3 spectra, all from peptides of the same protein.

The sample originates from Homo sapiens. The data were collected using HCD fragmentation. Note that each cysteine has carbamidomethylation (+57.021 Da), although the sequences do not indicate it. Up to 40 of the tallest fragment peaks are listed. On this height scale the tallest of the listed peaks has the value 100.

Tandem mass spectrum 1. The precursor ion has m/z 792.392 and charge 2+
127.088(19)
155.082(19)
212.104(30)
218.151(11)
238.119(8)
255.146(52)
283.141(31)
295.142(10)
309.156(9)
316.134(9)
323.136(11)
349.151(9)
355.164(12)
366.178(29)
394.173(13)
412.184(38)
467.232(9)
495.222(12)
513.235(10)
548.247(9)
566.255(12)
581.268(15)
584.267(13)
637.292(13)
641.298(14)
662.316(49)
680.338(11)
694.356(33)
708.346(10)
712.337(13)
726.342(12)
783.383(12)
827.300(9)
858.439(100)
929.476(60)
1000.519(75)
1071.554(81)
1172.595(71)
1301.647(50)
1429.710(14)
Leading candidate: GPGAETAAAPVWEEAK 99%
Peak assignments: a2+ = 127.09, b2+ = 155.08, b3+ = 212.10, y2+ = 218.15, a4+ = 255.15, b4+ = 283.14, int. PGAE = 355.16, b5-H2O+ = 394.17, b5+ = 412.18, b6-H2O+ = 495.22, b6+ = 513.24, b7-H2O+ = 566.26, b7+ = 584.27, b8-H2O+ = 637.29, int. PVWEE = 641.30, y5+ = 662.32, int. PVWEEA = 712.34, b9+ = 726.34, parent-H2O++ = 783.38, y7+ = 858.44, y8+ = 929.48, y9+ = 1000.52, y10+ = 1071.55, y11+ = 1172.60, y12+ = 1301.65, y14+ = 1429.71

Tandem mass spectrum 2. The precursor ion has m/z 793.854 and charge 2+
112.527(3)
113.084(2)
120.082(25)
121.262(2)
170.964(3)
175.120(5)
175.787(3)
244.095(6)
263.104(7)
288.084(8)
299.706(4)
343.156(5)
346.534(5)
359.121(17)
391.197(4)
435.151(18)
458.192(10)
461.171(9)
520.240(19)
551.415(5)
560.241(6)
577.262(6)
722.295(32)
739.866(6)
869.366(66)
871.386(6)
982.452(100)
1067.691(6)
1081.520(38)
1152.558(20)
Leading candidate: FDGDAVLFSDESER 99%
Peak assignments: Imm-F = 120.08, y1+ = 175.12, int. GDA = 244.10, b2+ = 263.10, int. DGD = 288.08, int. DGDA = 359.12, y3+ = 391.20, b4+ = 435.15, y4+ = 520.24, y6+ = 722.30, y7+ = 869.37, y8+ = 982.45, y9+ = 1081.52, y10+ = 1152.56

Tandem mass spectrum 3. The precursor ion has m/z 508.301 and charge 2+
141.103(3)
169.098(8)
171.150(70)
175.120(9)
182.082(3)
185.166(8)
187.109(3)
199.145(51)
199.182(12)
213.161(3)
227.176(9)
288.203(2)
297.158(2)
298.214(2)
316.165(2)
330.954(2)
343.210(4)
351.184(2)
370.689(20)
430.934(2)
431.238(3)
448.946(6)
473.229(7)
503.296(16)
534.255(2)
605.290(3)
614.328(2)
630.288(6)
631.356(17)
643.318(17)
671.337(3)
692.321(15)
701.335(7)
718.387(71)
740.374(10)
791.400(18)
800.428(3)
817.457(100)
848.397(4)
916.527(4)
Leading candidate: VVVSQSQLR 99%
Peak assignments: int. VS-H2O = 169.10, a2+ = 171.15, y1+ = 175.12, int. VS = 187.11, b2+ = 199.15, y2+ = 288.20, b3+ = 298.21, y6-NH3++ = 351.18, y4+ = 503.30, y5-NH3+ = 614.33, y5+ = 631.36, y6+ = 718.39, y7-NH3+ = 800.43, y7+ = 817.46, y8+ = 916.53

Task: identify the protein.
Cytosolic 5'-nucleotidase 1A (NT5C1A, Q9BXI3).

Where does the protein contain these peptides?
GPGAETAAAPVWEEAK (16-31), VVVSQSQLR (199-207), FDGDAVLFSDESER (210-223).

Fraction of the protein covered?
39 of the 368 residues, or 11%.